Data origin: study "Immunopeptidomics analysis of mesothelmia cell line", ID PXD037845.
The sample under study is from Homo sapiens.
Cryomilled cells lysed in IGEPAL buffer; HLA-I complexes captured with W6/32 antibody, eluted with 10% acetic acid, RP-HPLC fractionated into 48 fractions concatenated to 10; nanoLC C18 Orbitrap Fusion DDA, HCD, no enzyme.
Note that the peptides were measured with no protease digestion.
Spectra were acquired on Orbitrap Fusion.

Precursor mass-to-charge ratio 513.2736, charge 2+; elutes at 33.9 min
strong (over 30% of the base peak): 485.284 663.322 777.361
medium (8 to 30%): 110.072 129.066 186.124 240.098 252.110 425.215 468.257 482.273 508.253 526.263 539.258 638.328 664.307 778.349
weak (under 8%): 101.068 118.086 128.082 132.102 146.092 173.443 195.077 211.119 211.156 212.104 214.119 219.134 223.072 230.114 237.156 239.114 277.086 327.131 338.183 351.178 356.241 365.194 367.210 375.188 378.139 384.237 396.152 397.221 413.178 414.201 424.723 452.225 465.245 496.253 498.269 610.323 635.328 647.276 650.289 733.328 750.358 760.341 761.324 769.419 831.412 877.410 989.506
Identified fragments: 132.102 [y1]; 482.273 [y4]; 769.419 [y7]; 465.245 [y4-NH3]; 239.114 [b2-H2O]; 240.098 [b2-NH3]; 327.131 [b3-NH3]; 413.178 [b4-H2O]; 526.263 [b5-H2O]; 663.322 [b6-H2O]; 664.307 [b6-NH3]; 777.361 [b7-H2O]; 778.349 [b7-NH3]; 877.410 [b8-NH3]; 186.124 [int(NV-CO)]; 214.119 [int(NV)]; 252.110 [int(HN)]; 338.183 [int(SIH)]; 351.178 [int(HNV)]; 365.194 [int(IHN)]; 425.215 [int(SSIH)]; 452.225 [int(SIHN)]; 110.072 [imm. H]
What it could be:
  QQSSIHNVL, 0.90
Modifications: none; Precursor mass error: +2.4 ppm; Explained intensity: 49%; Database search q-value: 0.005; Observed mass: 1024.533 Da; Residues the ladder does not order: S3-I5, H6-V8